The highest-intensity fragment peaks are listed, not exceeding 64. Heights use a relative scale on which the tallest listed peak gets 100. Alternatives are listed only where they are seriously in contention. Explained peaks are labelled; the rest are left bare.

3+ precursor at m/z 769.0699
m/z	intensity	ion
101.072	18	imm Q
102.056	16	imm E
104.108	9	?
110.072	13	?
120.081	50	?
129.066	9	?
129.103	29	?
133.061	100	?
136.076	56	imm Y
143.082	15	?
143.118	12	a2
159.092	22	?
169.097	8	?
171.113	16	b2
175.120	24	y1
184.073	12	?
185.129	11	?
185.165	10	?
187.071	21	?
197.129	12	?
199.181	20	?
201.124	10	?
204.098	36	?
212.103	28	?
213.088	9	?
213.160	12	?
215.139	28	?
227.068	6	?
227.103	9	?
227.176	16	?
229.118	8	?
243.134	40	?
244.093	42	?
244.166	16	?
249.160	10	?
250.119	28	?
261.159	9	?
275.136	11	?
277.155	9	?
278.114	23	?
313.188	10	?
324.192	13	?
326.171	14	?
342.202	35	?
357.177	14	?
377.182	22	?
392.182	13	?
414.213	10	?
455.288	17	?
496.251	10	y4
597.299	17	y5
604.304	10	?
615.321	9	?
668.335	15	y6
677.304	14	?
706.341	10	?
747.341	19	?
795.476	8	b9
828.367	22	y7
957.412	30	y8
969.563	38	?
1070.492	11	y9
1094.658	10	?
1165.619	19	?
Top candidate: IGIAAQALGIGQAALEC[Carbamidomethyl]ATSYAR
Match confidence: 0.90
Mods: carbamidomethylation on C17
Molecular formula: C99H165N29O32S
Monoisotopic mass: 2304.1896 Da
Precursor error: -0.8 ppm
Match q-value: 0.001
Residues the ladder does not order: I1-G2, I3-G9, I10-A14, S20-A22

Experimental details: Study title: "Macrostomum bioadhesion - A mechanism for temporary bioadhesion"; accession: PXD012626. The sample is from Macrostomum lignano. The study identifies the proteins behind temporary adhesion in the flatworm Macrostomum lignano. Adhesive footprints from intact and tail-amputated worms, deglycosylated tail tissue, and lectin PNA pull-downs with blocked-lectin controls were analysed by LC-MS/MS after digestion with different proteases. Recorded for this sample: strain: DV1; material: tail tissue; extract: deglycosylated. The proteins had been digested by trypsin. Precursors were fragmented using HCD; instrument: Q Exactive.